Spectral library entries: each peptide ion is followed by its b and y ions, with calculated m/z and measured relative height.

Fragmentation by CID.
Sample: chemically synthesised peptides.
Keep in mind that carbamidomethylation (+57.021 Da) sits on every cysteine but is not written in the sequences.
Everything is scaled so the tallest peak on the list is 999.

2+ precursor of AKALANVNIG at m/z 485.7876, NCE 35
m_z = 189.123; intensity = 80; assignment = y2
m_z = 200.139; intensity = 80; assignment = b2
m_z = 228.152; intensity = 70; assignment = b5(2+)
m_z = 271.176; intensity = 10; assignment = b3
m_z = 303.166; intensity = 100; assignment = y3
m_z = 384.261; intensity = 200; assignment = b4
m_z = 391.730; intensity = 110; assignment = b8(2+)
m_z = 402.235; intensity = 110; assignment = y4
m_z = 448.272; intensity = 999; assignment = b9(2+)
m_z = 450.269; intensity = 20; assignment = y9(2+)
m_z = 455.298; intensity = 230; assignment = b5
m_z = 516.278; intensity = 90; assignment = y5
m_z = 569.341; intensity = 100; assignment = b6
m_z = 587.315; intensity = 120; assignment = y6
m_z = 668.409; intensity = 170; assignment = b7
m_z = 700.399; intensity = 20; assignment = y7
m_z = 771.436; intensity = 30; assignment = y8
m_z = 782.452; intensity = 310; assignment = b8

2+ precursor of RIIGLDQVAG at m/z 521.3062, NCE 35
m_z = 246.145; intensity = 10; assignment = y3
m_z = 270.192; intensity = 10; assignment = b2
m_z = 383.277; intensity = 40; assignment = b3
m_z = 398.737; intensity = 40; assignment = b7(2+)
m_z = 448.272; intensity = 579; assignment = b8(2+)
m_z = 483.790; intensity = 999; assignment = b9(2+)
m_z = 489.230; intensity = 60; assignment = y5
m_z = 553.382; intensity = 100; assignment = b5
m_z = 659.336; intensity = 30; assignment = y7
m_z = 668.409; intensity = 10; assignment = b6
m_z = 772.420; intensity = 20; assignment = y8
m_z = 796.468; intensity = 100; assignment = b7
m_z = 895.536; intensity = 220; assignment = b8

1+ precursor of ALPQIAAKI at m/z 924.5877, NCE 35
m_z = 331.234; intensity = 10; assignment = y3
m_z = 402.271; intensity = 70; assignment = y4
m_z = 410.240; intensity = 230; assignment = b4
m_z = 515.355; intensity = 80; assignment = y5
m_z = 523.324; intensity = 180; assignment = b5
m_z = 594.361; intensity = 400; assignment = b6
m_z = 665.398; intensity = 739; assignment = b7
m_z = 740.466; intensity = 999; assignment = y7
m_z = 793.493; intensity = 130; assignment = b8

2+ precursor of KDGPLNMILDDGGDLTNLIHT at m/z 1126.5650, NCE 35
m_z = 370.208; intensity = 20; assignment = y3
m_z = 398.203; intensity = 10; assignment = b4
m_z = 483.293; intensity = 30; assignment = y4
m_z = 511.287; intensity = 30; assignment = b5
m_z = 578.286; intensity = 20; assignment = y11(2+)
m_z = 597.336; intensity = 50; assignment = y5
m_z = 625.330; intensity = 30; assignment = b6
m_z = 692.341; intensity = 30; assignment = y13(2+)
m_z = 698.383; intensity = 70; assignment = y6
m_z = 721.335; intensity = 40; assignment = b14(2+)
m_z = 748.883; intensity = 10; assignment = y14(2+)
m_z = 756.371; intensity = 70; assignment = b7
m_z = 777.877; intensity = 20; assignment = b15(2+)
m_z = 811.467; intensity = 190; assignment = y7
m_z = 814.403; intensity = 20; assignment = y15(2+)
m_z = 828.401; intensity = 30; assignment = b16(2+)
m_z = 869.455; intensity = 220; assignment = b8
m_z = 871.425; intensity = 20; assignment = y16(2+)
m_z = 885.422; intensity = 70; assignment = b17(2+)
m_z = 926.494; intensity = 50; assignment = y8
m_z = 927.967; intensity = 30; assignment = y17(2+)
m_z = 941.964; intensity = 120; assignment = b18(2+)
m_z = 976.493; intensity = 50; assignment = y18(2+)
m_z = 982.539; intensity = 180; assignment = b9
m_z = 983.516; intensity = 120; assignment = y9
m_z = 998.506; intensity = 70; assignment = b19(2+)
m_z = 1005.004; intensity = 180; assignment = y19(2+)
m_z = 1040.537; intensity = 430; assignment = y10
m_z = 1062.518; intensity = 110; assignment = y20(2+)
m_z = 1067.036; intensity = 999; assignment = b20(2+)
m_z = 1097.566; intensity = 470; assignment = b10

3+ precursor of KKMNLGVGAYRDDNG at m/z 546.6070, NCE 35
m_z = 190.082; intensity = 42; assignment = y2
m_z = 251.644; intensity = 14; assignment = b4(2+)
m_z = 257.197; intensity = 28; assignment = b2
m_z = 288.622; intensity = 69; assignment = y5(2+)
m_z = 305.109; intensity = 28; assignment = y3
m_z = 308.186; intensity = 28; assignment = b5(2+)
m_z = 336.697; intensity = 42; assignment = b6(2+)
m_z = 370.154; intensity = 139; assignment = y6(2+)
m_z = 386.231; intensity = 500; assignment = b7(2+)
m_z = 388.238; intensity = 139; assignment = b3
m_z = 405.672; intensity = 153; assignment = y7(2+)
m_z = 414.742; intensity = 222; assignment = b8(2+)
m_z = 420.136; intensity = 83; assignment = y4
m_z = 434.183; intensity = 291; assignment = y8(2+)
m_z = 450.260; intensity = 347; assignment = b9(2+)
m_z = 483.717; intensity = 388; assignment = y9(2+)
m_z = 502.281; intensity = 236; assignment = b4
m_z = 512.228; intensity = 194; assignment = y10(2+)
m_z = 531.792; intensity = 569; assignment = b10(2+)
m_z = 568.770; intensity = 125; assignment = y11(2+)
m_z = 576.237; intensity = 263; assignment = y5
m_z = 609.842; intensity = 250; assignment = b11(2+)
m_z = 615.365; intensity = 236; assignment = b5
m_z = 625.792; intensity = 111; assignment = y12(2+)
m_z = 667.356; intensity = 319; assignment = b12(2+)
m_z = 672.386; intensity = 263; assignment = b6
m_z = 691.312; intensity = 208; assignment = y13(2+)
m_z = 724.869; intensity = 319; assignment = b13(2+)
m_z = 739.301; intensity = 610; assignment = y6
m_z = 755.359; intensity = 527; assignment = y14(2+)
m_z = 771.455; intensity = 458; assignment = b7
m_z = 781.891; intensity = 125; assignment = b14(2+)
m_z = 810.338; intensity = 263; assignment = y7
m_z = 828.476; intensity = 55; assignment = b8
m_z = 867.359; intensity = 999; assignment = y8
m_z = 899.513; intensity = 42; assignment = b9
m_z = 966.428; intensity = 55; assignment = y9
m_z = 1023.449; intensity = 28; assignment = y10

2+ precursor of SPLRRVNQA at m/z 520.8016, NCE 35
m_z = 185.092; intensity = 21; assignment = b2
m_z = 218.114; intensity = 42; assignment = y2
m_z = 298.176; intensity = 62; assignment = b3
m_z = 305.693; intensity = 83; assignment = b5(2+)
m_z = 332.156; intensity = 104; assignment = y3
m_z = 355.227; intensity = 83; assignment = b6(2+)
m_z = 372.217; intensity = 83; assignment = y6(2+)
m_z = 412.248; intensity = 541; assignment = b7(2+)
m_z = 428.759; intensity = 104; assignment = y7(2+)
m_z = 431.225; intensity = 83; assignment = y4
m_z = 454.277; intensity = 229; assignment = b4
m_z = 476.278; intensity = 916; assignment = b8(2+)
m_z = 477.286; intensity = 999; assignment = y8(2+)
m_z = 587.326; intensity = 250; assignment = y5
m_z = 610.378; intensity = 62; assignment = b5
m_z = 709.447; intensity = 62; assignment = b6
m_z = 823.490; intensity = 42; assignment = b7